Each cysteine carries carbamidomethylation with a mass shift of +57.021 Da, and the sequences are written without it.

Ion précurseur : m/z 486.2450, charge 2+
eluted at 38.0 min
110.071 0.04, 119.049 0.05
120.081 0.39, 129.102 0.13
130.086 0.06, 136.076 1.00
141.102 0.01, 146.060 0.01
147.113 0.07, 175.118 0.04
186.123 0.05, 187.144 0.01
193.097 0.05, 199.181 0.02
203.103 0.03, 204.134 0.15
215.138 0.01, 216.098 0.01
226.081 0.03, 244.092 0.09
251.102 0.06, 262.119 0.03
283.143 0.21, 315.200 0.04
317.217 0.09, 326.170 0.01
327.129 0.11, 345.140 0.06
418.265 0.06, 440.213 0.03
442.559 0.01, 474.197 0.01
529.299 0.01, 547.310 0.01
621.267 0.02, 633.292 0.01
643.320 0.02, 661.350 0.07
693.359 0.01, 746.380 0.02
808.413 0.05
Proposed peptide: YFNETIGK [0.99]
Modifications: none; Backbone bonds with an ion: 7 of 7; Precursor neutral mass: 970.475 Da; Order taken from the database: none
Fragment matches:
110.071 0.04 ?, 119.049 0.05 ?
120.081 0.39 immonium F, 129.102 0.13 y1-H2O+
130.086 0.06 y1-NH3+, 136.076 1.00 immonium Y
141.102 0.01 ?, 146.060 0.01 ?
147.113 0.07 y1+, 175.118 0.04 ?
186.123 0.05 y2-H2O+, 187.144 0.01 int. TI-CO
193.097 0.05 ?, 199.181 0.02 ?
203.103 0.03 ?, 204.134 0.15 y2+
215.138 0.01 int. TI, 216.098 0.01 int. NE-CO
226.081 0.03 int. NE-H2O, 244.092 0.09 int. NE
251.102 0.06 ?, 262.119 0.03 int. FN
283.143 0.21 a2+, 315.200 0.04 ?
317.217 0.09 y3+, 326.170 0.01 ?
327.129 0.11 int. NET-H2O, 345.140 0.06 int. NET
418.265 0.06 y4+, 440.213 0.03 ?
442.559 0.01 ?, 474.197 0.01 ?
529.299 0.01 y5-H2O+, 547.310 0.01 y5+
621.267 0.02 ?, 633.292 0.01 ?
643.320 0.02 ?, 661.350 0.07 y6+
693.359 0.01 ?, 746.380 0.02 ?
808.413 0.05 y7+

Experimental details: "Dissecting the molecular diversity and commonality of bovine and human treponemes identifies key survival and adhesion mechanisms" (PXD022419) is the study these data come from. Recorded for this sample: material: cell pellet. The protein sample was treated with trypsin for digestion. Instrument used: Q Exactive.